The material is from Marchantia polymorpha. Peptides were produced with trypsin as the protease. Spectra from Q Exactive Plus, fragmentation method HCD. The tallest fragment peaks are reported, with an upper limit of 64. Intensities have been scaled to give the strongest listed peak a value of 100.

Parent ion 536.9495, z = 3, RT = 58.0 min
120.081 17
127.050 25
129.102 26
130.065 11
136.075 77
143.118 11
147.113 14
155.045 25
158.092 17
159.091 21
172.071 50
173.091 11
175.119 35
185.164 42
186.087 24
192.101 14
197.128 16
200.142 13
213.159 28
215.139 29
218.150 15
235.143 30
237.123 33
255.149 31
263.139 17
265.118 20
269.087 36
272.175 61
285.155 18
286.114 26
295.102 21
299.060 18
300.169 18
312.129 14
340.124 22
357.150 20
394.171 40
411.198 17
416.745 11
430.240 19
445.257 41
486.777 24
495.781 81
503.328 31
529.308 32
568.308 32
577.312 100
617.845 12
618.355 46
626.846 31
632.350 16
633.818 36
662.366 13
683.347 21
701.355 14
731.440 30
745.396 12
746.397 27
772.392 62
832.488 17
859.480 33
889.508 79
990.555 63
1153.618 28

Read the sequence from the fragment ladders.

Given a precursor m/z of 536.9495 and a charge of 3+, the neutral mass equals 1607.827 Da.

y ladder from the C-terminus, baseline water + proton = 19.018:
y1 175.119: +156.101 = R
y 503.328: +328.209 = a gap that this step does not resolve
y 618.355: +115.027 = D
y 731.440: +113.085 = L/I
y 832.488: +101.048 = T
y 889.508: +57.020 = G
y 990.555: +101.047 = T
y 1153.618: +163.063 = Y
Subtract the last y ion from the whole peptide (MH+): 455.22 = a gap that this step does not resolve

b-ion series, N-terminus onward, starting at 1.007 (a proton):
b2 172.071: +171.064 = a gap that could be G + N
b3 286.114: +114.043 = N
b4 357.150: +71.036 = A

Across the two ladders, b 357.150 to the complement of y 1153.618: 99.07 = V

The steps fix {171.064}NAVYTGTLD{328.209}R, where a mass stands for residues that they leave open. I and L are not distinguished.

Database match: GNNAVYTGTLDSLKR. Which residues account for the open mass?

The gap of 171.064 is GN, calculated 171.064.
The gap of 328.209 is SLK, calculated 328.211.
Whole peptide: calculated 1607.827 Da, measured 1607.827.

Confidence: almost certain
Marked peaks:
- immonium Y, 136.08
- b2-NH3, 155.05
- y1-NH3, 158.09
- b2, 172.07
- y1, 175.12
- int(NA), 186.09
- int(TL-H2O), 197.13
- int(TL), 215.14
- int(VY-CO), 235.14
- int(YT-CO), 237.12
- int(VY), 263.14
- int(YT), 265.12
- b3-NH3, 269.09
- int(NAV), 285.16
- b3, 286.11
- b4-NH3, 340.12
- b4, 357.15
- y7 2+, 416.75
- y8 2+, 445.26
- y9-H2O 2+, 486.78
- y9 2+, 495.78
- y4, 503.33
- y10-H2O 2+, 568.31
- y10 2+, 577.31
- y11-H2O 2+, 617.85
- y5, 618.36
- y11 2+, 626.85
- y12 2+, 662.37
- y6, 731.44
- y7, 832.49
- y8, 889.51
- y9, 990.56
- y10, 1153.62